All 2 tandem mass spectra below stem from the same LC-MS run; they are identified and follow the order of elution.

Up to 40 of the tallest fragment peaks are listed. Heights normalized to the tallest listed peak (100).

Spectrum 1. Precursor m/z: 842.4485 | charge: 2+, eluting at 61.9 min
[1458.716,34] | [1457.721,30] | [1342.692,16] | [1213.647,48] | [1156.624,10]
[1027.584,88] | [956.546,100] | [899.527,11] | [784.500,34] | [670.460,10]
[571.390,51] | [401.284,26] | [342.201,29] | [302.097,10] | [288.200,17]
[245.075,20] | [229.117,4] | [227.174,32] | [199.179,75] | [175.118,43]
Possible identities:
* LLDQ[Deamidated]GQ[Deamidated]AGDNIGVLLR (99%)
Cleavages seen: 12 of 15 | Order not shown by the fragments: I11-V13
Fragment assignments: 175.12: y1 | 199.18: a2 | 227.17: b2 | 229.12: int(LD) | 245.08: int(DQ[Deamidated]) | 288.20: y2 | 302.10: int(DQ[Deamidated]G) | 342.20: b3 | 401.28: y3 | 670.46: y6 | 784.50: y7 | 899.53: y8 | 956.55: y9 | 1027.58: y10 | 1156.62: y11 | 1213.65: y12 | 1342.69: y13 | 1457.72: y14 | 1458.72: y14 iso1

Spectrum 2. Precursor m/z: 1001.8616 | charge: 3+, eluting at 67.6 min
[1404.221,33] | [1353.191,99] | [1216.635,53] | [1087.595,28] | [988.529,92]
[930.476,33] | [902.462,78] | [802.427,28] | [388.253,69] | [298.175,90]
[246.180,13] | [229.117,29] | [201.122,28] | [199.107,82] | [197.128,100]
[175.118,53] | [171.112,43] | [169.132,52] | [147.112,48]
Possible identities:
* VPTPTGSLTDLTFQAEKEVSVEAVN[Deamidated]AAVK with an M+1 precursor (90%)
Cleavages seen: 9 of 28 | Order not shown by the fragments: V1-P2, P4-K17, S20-V21, E22-N25
Fragment assignments: 147.11: y1 | 169.13: a2 | 171.11: int(AV) | 197.13: b2 | 199.11: int(PT) | 201.12: int(SL) | 229.12: int(DL) | 246.18: y2 | 298.18: b3 | 388.25: y4 | 802.43: y8 | 902.46: y26 3+ | 988.53: y10 | 1087.60: y11 | 1216.64: y12 | 1353.19: y26 2+

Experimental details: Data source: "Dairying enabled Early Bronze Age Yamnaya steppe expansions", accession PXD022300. The sample: organism: Homo sapiens; material: dental calculus (ancient). Protein cleavage by trypsin. The peptides were measured on Q Exactive HF.